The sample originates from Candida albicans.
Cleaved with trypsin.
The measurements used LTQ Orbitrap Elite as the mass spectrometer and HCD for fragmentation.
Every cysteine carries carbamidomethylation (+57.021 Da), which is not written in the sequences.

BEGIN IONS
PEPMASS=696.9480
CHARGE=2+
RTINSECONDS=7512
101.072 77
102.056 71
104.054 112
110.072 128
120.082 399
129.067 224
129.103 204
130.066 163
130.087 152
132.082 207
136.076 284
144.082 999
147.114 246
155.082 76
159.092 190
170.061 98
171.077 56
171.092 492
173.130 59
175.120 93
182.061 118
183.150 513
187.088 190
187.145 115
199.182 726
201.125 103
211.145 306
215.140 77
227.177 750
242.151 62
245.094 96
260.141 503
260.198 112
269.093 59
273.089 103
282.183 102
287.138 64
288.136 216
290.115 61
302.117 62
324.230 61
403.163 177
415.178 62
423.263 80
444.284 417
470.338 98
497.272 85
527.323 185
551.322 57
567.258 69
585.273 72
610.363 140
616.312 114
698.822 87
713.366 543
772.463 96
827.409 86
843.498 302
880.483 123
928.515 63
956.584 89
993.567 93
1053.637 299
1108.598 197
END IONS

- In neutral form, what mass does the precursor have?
  It is 1391.881 Da, since (m/z − 1.00728) × 2 gives that value.

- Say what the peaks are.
  y1 147.114; y2 260.198; y4 444.284; y7 772.463; y8 843.498; y9 956.584; y10 1053.637; y10^2 527.323; b2 227.177; y1-18 129.103; y1-17 130.087; a2 199.182; int. PIA 282.183; int. ATN 287.138; int. ILP 324.230; int. PIATN 497.272; int. PIATNI 610.363

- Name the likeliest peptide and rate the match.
  IILPIATNIPSIK (99%)

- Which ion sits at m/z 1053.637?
  The annotation at m/z 1053.637 is y10, which stands for the last 10 residues (PIATNIPSIK), charge 1+.

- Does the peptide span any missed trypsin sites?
  It has none.